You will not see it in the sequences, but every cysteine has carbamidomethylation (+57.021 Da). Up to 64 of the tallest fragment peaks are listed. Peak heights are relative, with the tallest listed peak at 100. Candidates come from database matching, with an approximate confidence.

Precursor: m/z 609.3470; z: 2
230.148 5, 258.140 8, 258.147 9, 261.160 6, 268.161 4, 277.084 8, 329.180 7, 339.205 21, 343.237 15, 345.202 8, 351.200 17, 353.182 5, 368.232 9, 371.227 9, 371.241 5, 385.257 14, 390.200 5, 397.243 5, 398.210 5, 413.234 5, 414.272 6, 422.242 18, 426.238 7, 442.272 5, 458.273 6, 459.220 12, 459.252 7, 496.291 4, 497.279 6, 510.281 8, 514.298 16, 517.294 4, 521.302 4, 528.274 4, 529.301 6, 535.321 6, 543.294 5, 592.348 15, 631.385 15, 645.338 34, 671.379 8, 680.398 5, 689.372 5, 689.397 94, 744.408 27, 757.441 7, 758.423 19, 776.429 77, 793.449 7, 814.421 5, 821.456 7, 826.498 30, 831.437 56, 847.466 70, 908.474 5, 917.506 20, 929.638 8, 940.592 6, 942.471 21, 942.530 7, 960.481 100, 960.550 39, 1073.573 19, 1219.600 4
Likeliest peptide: SGILASPGIAFGK (confident)
Theoretical neutral mass: 1216.6816 Da | Bond coverage: 8 of 12 | Neutral mass: 1216.679 Da | Stretches of unproven order: S1-I3, F11-K13
Labelled peaks: 351.200 [y3 +FGK]; 422.242 [y4 +A]; 535.321 [y5 +I]; 592.348 [y6 +G]; 689.397 [y7 +P]; 345.202 [y7 2+]; 776.429 [y8 +S]; 847.466 [y9 +A]; 960.550 [y10 +L]; 258.147 [b3 +SGI]; 371.227 [b4 +L]; 442.272 [b5 +A]; 529.301 [b6 +S]; 758.423 [y8-H2O]; 942.530 [y10-H2O]; 230.148 [a3]; 414.272 [a5]; 543.294 [int. PGIAFG]

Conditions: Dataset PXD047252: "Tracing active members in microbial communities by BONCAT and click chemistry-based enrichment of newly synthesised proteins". The study covers Saccharomyces cerevisiae and Escherichia coli str. K-12 substr. W3110. Sample details: extract: newly synthesised protein eluate (amino acid-blocked streptavidin beads). Proteins were digested with trypsin. The measurements were made on Bruker Daltonics timsTOF series.